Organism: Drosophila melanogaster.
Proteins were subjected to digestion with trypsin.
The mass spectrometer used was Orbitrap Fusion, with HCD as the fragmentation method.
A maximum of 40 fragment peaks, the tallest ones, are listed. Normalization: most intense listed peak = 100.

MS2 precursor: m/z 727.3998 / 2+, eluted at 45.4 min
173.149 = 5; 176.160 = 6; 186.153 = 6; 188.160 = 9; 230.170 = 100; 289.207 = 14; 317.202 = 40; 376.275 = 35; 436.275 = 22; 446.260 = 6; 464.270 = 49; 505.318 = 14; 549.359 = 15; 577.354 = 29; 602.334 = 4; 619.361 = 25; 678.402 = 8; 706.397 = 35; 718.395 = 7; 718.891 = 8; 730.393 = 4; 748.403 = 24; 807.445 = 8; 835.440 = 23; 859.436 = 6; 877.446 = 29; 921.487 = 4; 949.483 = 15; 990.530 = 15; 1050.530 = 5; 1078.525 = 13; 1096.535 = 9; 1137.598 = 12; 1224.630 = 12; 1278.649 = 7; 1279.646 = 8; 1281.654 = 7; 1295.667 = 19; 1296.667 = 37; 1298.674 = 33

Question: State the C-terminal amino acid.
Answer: Lysine (K)

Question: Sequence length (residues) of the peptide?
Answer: The peptide has 8 residues.

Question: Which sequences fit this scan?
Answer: (tmt)-SFIEENEK(tmt)
Posterior probability: 99%

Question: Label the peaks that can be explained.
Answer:
cleaved tag	230.170
a1	289.207
b1	317.202
y1	376.275
a2	436.275
b2-H2O	446.260
b2	464.270
y2	505.318
a3	549.359
b3	577.354
y3-NH3	602.334
y3	619.361
a4	678.402
b4	706.397
prec-H2O^2	718.395
prec-NH3^2	718.891
y4-H2O	730.393
y4	748.403
a5	807.445
b5	835.440
y5-H2O	859.436
y5	877.446
a6	921.487
b6	949.483
y6	990.530
a7	1050.530
b7	1078.525
y7	1137.598

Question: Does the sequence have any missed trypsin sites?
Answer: Missed cleavages: none.

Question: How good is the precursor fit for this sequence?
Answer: The theoretical m/z is 727.4006, which gives an error of -1.1 ppm.